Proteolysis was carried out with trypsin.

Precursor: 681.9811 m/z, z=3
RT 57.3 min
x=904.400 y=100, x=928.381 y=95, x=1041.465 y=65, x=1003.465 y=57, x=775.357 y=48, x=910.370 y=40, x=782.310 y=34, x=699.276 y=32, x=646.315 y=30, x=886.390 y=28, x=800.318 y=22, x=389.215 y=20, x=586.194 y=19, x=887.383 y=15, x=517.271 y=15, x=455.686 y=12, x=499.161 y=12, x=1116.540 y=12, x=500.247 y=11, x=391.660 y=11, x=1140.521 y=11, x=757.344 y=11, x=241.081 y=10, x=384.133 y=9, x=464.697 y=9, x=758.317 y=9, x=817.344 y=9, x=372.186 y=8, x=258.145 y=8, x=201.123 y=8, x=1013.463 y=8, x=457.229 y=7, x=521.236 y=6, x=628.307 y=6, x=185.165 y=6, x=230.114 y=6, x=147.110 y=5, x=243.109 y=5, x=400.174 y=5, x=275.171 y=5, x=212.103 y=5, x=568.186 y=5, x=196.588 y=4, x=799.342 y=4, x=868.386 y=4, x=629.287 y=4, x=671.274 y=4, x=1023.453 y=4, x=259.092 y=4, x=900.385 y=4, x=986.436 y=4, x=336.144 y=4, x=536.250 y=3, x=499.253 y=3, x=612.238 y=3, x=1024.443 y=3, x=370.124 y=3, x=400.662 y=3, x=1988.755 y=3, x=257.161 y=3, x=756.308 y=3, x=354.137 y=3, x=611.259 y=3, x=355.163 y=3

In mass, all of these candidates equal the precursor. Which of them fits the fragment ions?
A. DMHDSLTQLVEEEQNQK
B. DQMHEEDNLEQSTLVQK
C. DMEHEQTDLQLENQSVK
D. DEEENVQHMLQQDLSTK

A fits best.

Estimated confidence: firm, 99%
Fragment matches: {"147.110": "y(1)", "275.171": "y(2)", "389.215": "y(3)", "517.271": "y(4)", "646.315": "y(5)", "775.357": "y(6)", "904.400": "y(7)", "1003.465": "y(8)", "1116.540": "y(9)", "384.133": "b(3)", "499.161": "b(4)", "586.194": "b(5)", "699.276": "b(6)", "800.318": "b(7)", "400.662": "b(7) 2+", "928.381": "b(8)", "464.697": "b(8) 2+", "1041.465": "b(9)", "521.236": "b(9) 2+", "1140.521": "b(10)", "257.161": "y(2)-H2O", "258.145": "y(2)-NH3", "372.186": "y(3)-NH3", "500.247": "y(4)-NH3", "628.307": "y(5)-H2O", "629.287": "y(5)-NH3", "757.344": "y(6)-H2O", "886.390": "y(7)-H2O", "887.383": "y(7)-NH3", "986.436": "y(8)-NH3", "241.081": "b(4)-H2O 2+", "568.186": "b(5)-H2O", "782.310": "b(7)-H2O", "391.660": "b(7)-H2O 2+", "910.370": "b(8)-H2O", "455.686": "b(8)-H2O 2+", "1023.453": "b(9)-H2O", "1024.443": "b(9)-NH3", "900.385": "a(8)", "1013.463": "a(9)", "201.123": "int. SL", "212.103": "int. TQ-H2O", "230.114": "int. TQ", "243.109": "int. QN", "259.092": "int. EE"}